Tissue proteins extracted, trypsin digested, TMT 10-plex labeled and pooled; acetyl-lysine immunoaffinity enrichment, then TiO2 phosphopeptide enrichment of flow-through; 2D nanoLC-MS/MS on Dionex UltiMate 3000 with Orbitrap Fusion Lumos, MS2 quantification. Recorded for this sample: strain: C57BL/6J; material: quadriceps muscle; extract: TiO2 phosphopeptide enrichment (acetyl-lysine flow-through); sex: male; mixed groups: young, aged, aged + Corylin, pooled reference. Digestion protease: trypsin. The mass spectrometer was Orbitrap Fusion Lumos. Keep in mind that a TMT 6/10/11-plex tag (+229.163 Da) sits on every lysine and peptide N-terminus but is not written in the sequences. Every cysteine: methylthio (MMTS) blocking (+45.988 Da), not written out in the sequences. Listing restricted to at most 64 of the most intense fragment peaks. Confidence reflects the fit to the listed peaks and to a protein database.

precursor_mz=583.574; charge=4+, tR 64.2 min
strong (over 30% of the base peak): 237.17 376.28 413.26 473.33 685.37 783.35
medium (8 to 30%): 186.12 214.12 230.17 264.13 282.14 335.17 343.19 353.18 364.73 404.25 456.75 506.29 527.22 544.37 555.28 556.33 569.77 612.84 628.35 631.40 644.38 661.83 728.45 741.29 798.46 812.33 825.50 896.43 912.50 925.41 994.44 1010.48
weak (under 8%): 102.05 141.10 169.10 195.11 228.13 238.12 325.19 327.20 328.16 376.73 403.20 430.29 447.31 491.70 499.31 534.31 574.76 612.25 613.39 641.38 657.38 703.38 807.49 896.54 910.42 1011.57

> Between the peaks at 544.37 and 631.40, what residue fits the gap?
The difference is 87.03, which corresponds to serine (S), residue mass 87.03.

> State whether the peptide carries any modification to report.
Yes. Modification entry: phosphorylation on S3.

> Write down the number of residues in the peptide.
The peptide is 18 residues long.

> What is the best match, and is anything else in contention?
{"SIS[Phospho]GEINVNVIAPPSAPK": "strong"}

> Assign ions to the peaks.
102.05 [E immonium] | 141.10 [int(AP-CO)] | 169.10 [int(AP)] | 186.12 [int(NV-CO)] | 195.11 [int(PP)] | 214.12 [int(NV)] | 228.13 [int(IN)] | 230.17 [intact tag] | 237.17 [y(2) 2+] | 264.13 [int(PPS-H2O)] | 282.14 [int(PPS)] | 327.20 [int(INV)] | 328.16 [int(NVN)] | 353.18 [int(APPS)] | 364.73 [y(5) 2+] | 376.28 [y(1)] | 404.25 [y(6)-H2O 2+] | 413.26 [y(6) 2+] | 430.29 [b(2)] | 473.33 [y(2)] | 499.31 [b(3)-H3PO4] | 544.37 [y(3)] | 556.33 [b(4)-H3PO4] | 613.39 [y(4)-H2O] | 631.40 [y(4)] | 685.37 [b(5)-H3PO4] | 728.45 [y(5)] | 783.35 [b(5)] | 798.46 [b(6)-H3PO4] | 807.49 [y(6)-H2O] | 825.50 [y(6)] | 896.43 [b(6)] | 896.54 [y(7)] | 912.50 [b(7)-H3PO4] | 1010.48 [b(7)] | 1011.57 [b(8)-H3PO4]

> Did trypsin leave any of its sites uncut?
None present.